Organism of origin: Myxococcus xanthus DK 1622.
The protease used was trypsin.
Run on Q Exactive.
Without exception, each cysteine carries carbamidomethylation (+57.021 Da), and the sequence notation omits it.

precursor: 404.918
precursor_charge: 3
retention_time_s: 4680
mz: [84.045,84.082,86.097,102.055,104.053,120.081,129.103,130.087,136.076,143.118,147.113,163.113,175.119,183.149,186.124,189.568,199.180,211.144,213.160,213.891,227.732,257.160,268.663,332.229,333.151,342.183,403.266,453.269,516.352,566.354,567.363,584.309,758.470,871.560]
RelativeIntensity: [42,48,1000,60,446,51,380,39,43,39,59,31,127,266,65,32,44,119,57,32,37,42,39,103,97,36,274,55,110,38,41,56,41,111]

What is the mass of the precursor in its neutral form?
Using (m/z − 1.00728) × 3, the mass is 1211.732 Da.

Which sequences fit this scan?
MPLLELIAGKK
Certainty: 99%

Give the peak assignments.
147.11 y1
332.23 y3
403.27 y4
516.35 y5
758.47 y7
871.56 y8
342.18 b3
584.31 b5
129.10 y1-H2O
130.09 y1-NH3
183.15 internal-PL-CO
186.12 internal-GK
211.14 internal-PL
257.16 internal-AGK
453.27 internal-PLLE
566.35 internal-PLLEL
84.05 Imm-E-H2O
84.08 Imm-K-NH3
86.10 Imm-L/I
102.06 Imm-E
104.05 Imm-M

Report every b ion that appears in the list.
b3 and b5.

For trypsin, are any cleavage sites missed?
1, located after K10.

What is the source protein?
3-hydroxyacyl-CoA dehydrogenase (HNV28_22315, A0A7Y4MT02), residues 465 to 475 (shared; other genes: 1).

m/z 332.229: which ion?
The peak at m/z 332.229 is y3: the last 3 residues (GKK), charge 1+.